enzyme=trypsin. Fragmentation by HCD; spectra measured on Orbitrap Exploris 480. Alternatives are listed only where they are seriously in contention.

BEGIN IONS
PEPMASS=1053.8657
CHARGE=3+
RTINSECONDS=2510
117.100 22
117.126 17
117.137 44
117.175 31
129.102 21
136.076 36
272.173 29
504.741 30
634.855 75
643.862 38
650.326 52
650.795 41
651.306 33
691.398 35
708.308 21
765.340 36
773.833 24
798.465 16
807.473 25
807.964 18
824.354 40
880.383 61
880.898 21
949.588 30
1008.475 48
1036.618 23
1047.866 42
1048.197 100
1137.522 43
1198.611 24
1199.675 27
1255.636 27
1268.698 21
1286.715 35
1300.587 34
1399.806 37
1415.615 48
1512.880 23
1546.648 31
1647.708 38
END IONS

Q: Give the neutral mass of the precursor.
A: 3158.575 Da, i.e. (m/z − 1.00728) × 3.

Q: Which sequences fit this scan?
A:
1) LGLPIRDALSYSLLTMDYEKDDYNTPR	99%

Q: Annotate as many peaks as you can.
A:
ion	m/z
immonium Y	136.076
y_2	272.173
y_8^2	504.741
b_12-H2O^2	634.855
b_12^2	643.862
y_5	650.326
y_10^2	650.795
b_13-H2O^2	691.398
y_11^2	708.308
y_12^2	773.833
b_15-H2O^2	798.465
b_15^2	807.473
y_13^2	824.354
y_7	880.383
y_14^2	880.898
b_9	949.588
y_8	1008.475
b_10	1036.618
precursor-H2O^3	1047.866
precursor-NH3^3	1048.197
y_9	1137.522
b_11	1199.675
b_22^2	1255.636
b_12-H2O	1268.698
b_12	1286.715
y_10	1300.587
b_13	1399.806
y_11	1415.615
b_14	1512.880
y_12	1546.648
y_13	1647.708

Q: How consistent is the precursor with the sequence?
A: Since the calculated m/z is 1053.8604, the error works out to +5.0 ppm.

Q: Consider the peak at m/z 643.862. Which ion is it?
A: m/z 643.862 = b_12^2; the first 12 residues (LGLPIRDALSYS), charge 2+.

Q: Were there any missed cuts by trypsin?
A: Number missed: 2, directly after R6 and K20.